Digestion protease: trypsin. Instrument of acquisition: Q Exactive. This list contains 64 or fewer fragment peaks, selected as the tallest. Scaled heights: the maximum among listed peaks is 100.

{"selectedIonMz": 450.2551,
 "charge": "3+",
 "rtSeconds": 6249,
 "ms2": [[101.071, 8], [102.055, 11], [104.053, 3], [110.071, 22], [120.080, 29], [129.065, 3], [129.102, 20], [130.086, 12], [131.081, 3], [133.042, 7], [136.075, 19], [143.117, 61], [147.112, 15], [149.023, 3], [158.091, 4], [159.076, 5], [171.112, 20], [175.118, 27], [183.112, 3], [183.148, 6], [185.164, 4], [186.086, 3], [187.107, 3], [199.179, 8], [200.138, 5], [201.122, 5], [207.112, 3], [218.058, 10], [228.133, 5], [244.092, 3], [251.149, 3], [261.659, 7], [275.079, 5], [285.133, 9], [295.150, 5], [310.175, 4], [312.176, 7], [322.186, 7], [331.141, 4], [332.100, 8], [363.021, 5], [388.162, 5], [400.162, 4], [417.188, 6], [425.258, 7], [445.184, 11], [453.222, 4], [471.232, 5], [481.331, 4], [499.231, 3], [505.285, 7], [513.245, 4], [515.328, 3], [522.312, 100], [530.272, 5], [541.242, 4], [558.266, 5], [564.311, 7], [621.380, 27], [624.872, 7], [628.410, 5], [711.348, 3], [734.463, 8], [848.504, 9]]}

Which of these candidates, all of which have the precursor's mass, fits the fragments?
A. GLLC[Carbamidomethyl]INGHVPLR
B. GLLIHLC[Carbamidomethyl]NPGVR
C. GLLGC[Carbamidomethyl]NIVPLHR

C
b and y ions that find a matching peak: 3 for A, 2 for B and 9 for C.

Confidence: 99%
Fragment matches: 110.071 is imm(H) | 133.042 is imm(C(cam)) | 143.117 is a2 | 158.091 is y1-NH3 | 171.112 is b2 | 175.118 is y1 | 200.138 is internal NI-CO | 218.058 is internal GC[Carbamidomethyl] | 228.133 is internal NI | 251.149 is internal LH | 261.659 is y4^2+ | 275.079 is internal C[Carbamidomethyl]N | 295.150 is y2-NH3 | 312.176 is y2 | 331.141 is internal LGC[Carbamidomethyl] | 332.100 is internal GC[Carbamidomethyl]N | 388.162 is internal C[Carbamidomethyl]NI | 425.258 is y3 | 445.184 is internal LGC[Carbamidomethyl]N | 505.285 is y4-NH3 | 522.312 is y4 | 621.380 is y5 | 711.348 is b7-NH3 | 734.463 is y6 | 848.504 is y7